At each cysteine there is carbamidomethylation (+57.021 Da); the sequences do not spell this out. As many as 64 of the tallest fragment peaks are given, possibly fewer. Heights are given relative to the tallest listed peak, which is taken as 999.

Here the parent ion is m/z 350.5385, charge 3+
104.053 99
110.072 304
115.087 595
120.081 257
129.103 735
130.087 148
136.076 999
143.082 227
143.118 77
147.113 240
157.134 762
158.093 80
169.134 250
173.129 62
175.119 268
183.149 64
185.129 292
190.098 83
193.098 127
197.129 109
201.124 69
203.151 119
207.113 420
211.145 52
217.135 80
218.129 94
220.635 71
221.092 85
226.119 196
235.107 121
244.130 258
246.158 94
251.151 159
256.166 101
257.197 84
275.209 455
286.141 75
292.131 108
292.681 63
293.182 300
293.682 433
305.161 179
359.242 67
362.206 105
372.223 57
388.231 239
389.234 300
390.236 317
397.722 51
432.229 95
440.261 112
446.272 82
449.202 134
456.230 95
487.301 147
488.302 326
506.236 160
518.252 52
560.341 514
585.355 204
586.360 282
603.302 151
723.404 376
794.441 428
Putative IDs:
* AAIAYGLDKK | 0.99
Modifications: none
Elemental formula: C48H80N12O14
Calculated mass: 1048.5917 Da
Explained intensity: 42%
Bond coverage: 7 of 9
Neutral mass: 1048.594 Da
Peaks accounted for: {"147.11": "y1+", "275.21": "y2+", "390.24": "y3+", "560.34": "y5+", "723.40": "y6+", "362.21": "y6++", "794.44": "y7+", "397.72": "y7++", "143.08": "b2+", "256.17": "b3+", "129.10": "y1-H2O+", "130.09": "y1-NH3+", "257.20": "y2-H2O+", "372.22": "y3-H2O+", "115.09": "a2+", "286.14": "int. GLD", "292.13": "int. AYG", "449.20": "int. YGLD", "136.08": "immonium Y"}

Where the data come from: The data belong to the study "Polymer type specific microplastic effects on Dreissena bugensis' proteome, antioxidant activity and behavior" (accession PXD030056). The sample was sourced from Dreissena rostriformis bugensis. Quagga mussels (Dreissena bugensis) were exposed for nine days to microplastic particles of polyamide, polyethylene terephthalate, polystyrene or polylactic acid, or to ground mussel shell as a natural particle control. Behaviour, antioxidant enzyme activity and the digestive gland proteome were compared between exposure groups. Sample details: material: digestive gland. enzyme=trypsin. Recorded on Q Exactive HF-X.